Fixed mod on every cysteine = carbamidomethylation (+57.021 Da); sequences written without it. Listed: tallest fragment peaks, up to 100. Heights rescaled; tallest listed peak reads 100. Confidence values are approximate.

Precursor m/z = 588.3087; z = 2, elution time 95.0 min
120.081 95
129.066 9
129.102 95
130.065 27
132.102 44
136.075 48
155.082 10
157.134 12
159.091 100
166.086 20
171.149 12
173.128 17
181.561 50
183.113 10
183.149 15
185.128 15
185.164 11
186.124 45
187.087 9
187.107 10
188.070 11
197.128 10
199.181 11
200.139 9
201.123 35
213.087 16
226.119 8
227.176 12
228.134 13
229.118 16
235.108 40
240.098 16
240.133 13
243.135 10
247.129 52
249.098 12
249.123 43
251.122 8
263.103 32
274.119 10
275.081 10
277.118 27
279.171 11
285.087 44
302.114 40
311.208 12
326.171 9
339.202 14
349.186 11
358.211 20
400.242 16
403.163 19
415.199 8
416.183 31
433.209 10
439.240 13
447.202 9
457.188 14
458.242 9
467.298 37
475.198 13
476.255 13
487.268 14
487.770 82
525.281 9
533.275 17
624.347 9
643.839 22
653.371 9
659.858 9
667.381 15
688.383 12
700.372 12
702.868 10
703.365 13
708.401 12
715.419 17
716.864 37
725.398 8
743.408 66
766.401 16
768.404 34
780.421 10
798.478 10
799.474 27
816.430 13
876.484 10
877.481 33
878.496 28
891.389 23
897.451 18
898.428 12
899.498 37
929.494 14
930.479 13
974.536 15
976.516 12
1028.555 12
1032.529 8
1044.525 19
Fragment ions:
120.081	imm(F)
132.102	y1
159.091	imm(W)
226.119	AGP internal
229.118	y2-H2O
247.129	y2
249.123	a2
277.118	b2
339.202	AGPI internal
415.199	y3-H2O
433.209	y3
458.242	b4-H2O
476.255	b4
533.275	b5
700.372	y6
715.419	a7
725.398	b7-H2O
743.408	b7
899.498	y8
929.494	b8
1028.555	y9
1044.525	b9
Putative IDs:
  FEKAGPIWDL (0.99)
Modified residues: none
Calculated mass: 1174.6023 Da
Bonds covered: 7 of 9
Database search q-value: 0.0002
Observed mass: 1174.603 Da
Order not fixed by the main ion series: K3-A4, P6-I7

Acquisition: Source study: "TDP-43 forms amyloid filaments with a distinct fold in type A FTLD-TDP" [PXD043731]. The sample originates from Homo sapiens. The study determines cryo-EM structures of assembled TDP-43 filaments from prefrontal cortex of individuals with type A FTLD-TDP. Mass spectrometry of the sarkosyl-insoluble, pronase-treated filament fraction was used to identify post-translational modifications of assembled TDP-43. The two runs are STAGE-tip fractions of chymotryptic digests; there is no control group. Peptides were produced with chymotrypsin as the protease. Which instrument and fragmentation? Orbitrap Eclipse and HCD.